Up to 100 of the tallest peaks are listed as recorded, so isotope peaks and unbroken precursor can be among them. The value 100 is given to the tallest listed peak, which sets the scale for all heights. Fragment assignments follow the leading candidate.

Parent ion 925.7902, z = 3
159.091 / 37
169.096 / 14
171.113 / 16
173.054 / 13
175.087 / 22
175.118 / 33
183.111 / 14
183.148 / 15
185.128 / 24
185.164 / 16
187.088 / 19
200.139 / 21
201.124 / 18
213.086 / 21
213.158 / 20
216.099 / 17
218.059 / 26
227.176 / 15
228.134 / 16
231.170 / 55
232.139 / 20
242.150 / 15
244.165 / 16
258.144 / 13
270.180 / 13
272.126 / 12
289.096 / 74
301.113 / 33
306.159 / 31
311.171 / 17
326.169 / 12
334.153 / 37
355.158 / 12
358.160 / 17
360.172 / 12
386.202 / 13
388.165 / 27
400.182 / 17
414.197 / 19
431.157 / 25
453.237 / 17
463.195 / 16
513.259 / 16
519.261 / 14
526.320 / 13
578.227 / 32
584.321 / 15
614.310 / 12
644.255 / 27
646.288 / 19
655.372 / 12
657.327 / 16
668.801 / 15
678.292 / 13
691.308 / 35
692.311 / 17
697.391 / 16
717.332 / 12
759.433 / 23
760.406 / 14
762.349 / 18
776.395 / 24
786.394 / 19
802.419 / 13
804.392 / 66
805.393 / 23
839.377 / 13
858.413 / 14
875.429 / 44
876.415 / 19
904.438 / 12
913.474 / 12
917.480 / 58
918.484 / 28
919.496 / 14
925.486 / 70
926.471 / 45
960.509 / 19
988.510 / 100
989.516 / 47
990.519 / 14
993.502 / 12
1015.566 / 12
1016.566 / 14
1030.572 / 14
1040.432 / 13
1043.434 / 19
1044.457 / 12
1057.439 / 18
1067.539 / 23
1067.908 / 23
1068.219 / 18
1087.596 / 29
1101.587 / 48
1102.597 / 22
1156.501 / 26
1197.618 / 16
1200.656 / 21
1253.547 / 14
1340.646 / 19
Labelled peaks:
159.091  imm W
213.158  y2-H2O
228.134  int GAV
231.170  y2
270.180  int LVG
289.096  int C[Carbamidomethyl]GA
301.113  int GDQ
306.159  a2
334.153  b2
358.160  int EDL
388.165  int NIC[Carbamidomethyl]
400.182  int VGDQ
414.197  int GDQL
431.157  int WED
463.195  b3
519.261  y5
578.227  b4
691.308  b5
692.311  b5 iso1
776.395  a6
804.392  b6
805.393  b6 iso1
917.480  b7
918.484  b7 iso1
988.510  b8
989.516  b8 iso1
990.519  b8 iso2
1101.587  b9
1102.597  b9 iso1
1200.656  b10
Plausible peptides:
#1 FWEDLLLALVGDQLDDADNIC[Carbamidomethyl]GAVL (prob. 0.90)
Mods: carbamidomethylation on C21
Monoisotopic mass: 2774.3473 Da
Mass error: +0.5 ppm
Matched intensity: 43%
Backbone bonds with an ion: 11 of 24
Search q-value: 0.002
Measured neutral mass: 2774.349 Da
Cleavage: one end was not made by the enzyme
Order not shown by the fragments: F1-W2, G11-I20, C21-A23, V24-L25

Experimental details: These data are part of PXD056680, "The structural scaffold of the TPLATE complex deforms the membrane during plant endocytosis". The sample analysed here came from Arabidopsis thaliana. Proteolysis was carried out with trypsin.